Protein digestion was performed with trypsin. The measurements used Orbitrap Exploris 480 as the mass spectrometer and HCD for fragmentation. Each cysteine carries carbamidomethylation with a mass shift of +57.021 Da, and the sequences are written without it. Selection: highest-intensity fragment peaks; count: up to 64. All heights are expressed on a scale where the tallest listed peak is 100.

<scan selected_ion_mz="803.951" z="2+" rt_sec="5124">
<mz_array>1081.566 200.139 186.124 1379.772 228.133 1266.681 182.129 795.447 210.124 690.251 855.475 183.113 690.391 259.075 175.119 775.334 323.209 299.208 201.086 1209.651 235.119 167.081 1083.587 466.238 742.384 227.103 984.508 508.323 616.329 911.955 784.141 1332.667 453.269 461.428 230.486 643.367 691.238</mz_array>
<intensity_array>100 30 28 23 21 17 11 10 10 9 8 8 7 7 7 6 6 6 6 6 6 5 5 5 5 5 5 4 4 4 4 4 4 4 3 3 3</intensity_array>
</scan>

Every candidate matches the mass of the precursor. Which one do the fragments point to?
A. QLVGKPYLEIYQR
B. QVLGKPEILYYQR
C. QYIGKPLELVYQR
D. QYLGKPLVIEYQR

Choice B, QVLGKPEILYYQR.

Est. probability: 99%
Fragment matches: [(175.119, "y1+"), (186.124, "internal-GK"), (200.139, "a2+"), (210.124, "b2-H2O+"), (227.103, "internal-PE"), (228.133, "b2+"), (299.208, "internal-LGK"), (323.209, "b3-H2O+"), (453.269, "internal-PEIL"), (466.238, "y3+"), (508.323, "b5-H2O+"), (616.329, "internal-PEILY"), (690.391, "y11++"), (742.384, "y5+"), (795.447, "prec-NH3++"), (855.475, "y6+"), (984.508, "y7+"), (1081.566, "y8+"), (1209.651, "y9+"), (1266.681, "y10+"), (1379.772, "y11+")]